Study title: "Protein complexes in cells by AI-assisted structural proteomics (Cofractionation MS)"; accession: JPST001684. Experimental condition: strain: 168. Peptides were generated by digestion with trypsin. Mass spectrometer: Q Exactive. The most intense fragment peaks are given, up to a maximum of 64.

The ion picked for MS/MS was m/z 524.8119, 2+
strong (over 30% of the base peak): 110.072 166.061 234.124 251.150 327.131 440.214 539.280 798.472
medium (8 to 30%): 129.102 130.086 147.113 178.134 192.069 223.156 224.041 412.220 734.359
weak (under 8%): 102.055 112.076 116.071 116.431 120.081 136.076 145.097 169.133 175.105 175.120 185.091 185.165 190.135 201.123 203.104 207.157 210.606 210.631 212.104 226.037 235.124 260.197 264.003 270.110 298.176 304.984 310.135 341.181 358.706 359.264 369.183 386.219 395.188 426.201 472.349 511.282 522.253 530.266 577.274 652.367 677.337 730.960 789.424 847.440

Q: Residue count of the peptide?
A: Length: 9 residues.

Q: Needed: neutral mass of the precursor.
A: 1047.609 Da, where the mass equals 2 times (m/z − 1.00728).

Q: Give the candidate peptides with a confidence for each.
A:
- IHPNDIVIK | firm, 99%

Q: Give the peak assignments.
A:
110.072 → Imm-H
129.102 → y1-H2O
130.086 → y1-NH3
147.113 → y1
212.104 → internal PN
223.156 → a2
251.150 → b2
260.197 → y2
327.131 → internal PND
359.264 → y3
440.214 → internal PNDI
472.349 → y4
539.280 → internal PNDIV
577.274 → b5
652.367 → internal PNDIVI
789.424 → b7
798.472 → y7